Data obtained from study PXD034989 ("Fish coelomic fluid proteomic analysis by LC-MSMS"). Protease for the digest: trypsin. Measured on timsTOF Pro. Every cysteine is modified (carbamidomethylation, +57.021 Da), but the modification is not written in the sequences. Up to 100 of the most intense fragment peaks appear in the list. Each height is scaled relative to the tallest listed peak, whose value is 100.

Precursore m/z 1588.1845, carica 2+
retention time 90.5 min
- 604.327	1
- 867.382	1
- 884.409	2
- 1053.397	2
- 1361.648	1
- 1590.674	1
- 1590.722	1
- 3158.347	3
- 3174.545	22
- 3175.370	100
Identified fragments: {"1053.397": "y9", "884.409": "b9", "867.382": "b9-NH3", "3175.370": "p"}
Ranked matches:
- QVDAGGDQIIAGVNMYDDIFCSNMDANNK: 0.60